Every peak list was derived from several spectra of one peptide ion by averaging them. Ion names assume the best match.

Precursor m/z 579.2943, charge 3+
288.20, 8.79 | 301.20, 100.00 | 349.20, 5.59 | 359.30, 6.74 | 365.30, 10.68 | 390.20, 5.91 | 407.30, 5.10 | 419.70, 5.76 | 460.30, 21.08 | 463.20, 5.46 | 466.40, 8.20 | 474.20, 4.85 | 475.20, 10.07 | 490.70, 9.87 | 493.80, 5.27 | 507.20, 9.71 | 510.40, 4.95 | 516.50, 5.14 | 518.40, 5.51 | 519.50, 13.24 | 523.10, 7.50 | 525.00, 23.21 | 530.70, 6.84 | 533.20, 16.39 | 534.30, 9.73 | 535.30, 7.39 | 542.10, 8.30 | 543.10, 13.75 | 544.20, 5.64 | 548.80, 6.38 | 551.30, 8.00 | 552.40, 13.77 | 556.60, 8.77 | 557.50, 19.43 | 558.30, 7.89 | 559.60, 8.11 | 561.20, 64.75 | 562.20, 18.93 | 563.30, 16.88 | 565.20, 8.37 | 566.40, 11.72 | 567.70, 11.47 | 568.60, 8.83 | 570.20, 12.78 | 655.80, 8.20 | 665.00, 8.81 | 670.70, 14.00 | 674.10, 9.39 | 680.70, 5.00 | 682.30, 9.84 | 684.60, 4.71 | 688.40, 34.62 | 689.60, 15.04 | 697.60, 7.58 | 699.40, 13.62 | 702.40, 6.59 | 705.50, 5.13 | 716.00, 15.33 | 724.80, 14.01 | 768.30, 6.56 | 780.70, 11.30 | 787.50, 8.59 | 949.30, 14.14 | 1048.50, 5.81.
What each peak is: 288.20 [y2 +LR] | 359.30 [y3 +A] | 460.30 [y4 +T] | 688.40 [y6 +ID] | 787.50 [y7 +V] | 519.50 [y9++ +SY] | 674.10 [y12++ +PLV] | 390.20 [b3 +DNC[+57.0215]] | 699.40 [b6 +PLV] | 949.30 [b8 +SY] | 475.20 [b8++] | 1048.50 [b9 +V] | 525.00 [b9++] | 724.80 [b13++] | 510.40 [y9-H2O++] | 682.30 [b6-NH3] | 768.30 [b7-H2O] | 466.40 [b8-H2O++] | 716.00 [b13-H2O++]
Proposed sequence: DNC[+57.0215]PLVSYVIDTALR (99%)
Formula: C75H122N20O25S; Calculated mass: 1734.8611 Da; Bonds covered: 7 of 14; Protein match: DNA polymerase delta catalytic subunit (pol3, P30316); Protein positions: 820-834; Order not fixed by the main ion series: D1-C3, P4-V6, S7-Y8, I10-D11, L14-R15

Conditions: Organism: Schizosaccharomyces pombe. The technique used to fragment the peptides was CID. Low-resolution MS/MS; allow 0.5 m/z on fragment masses.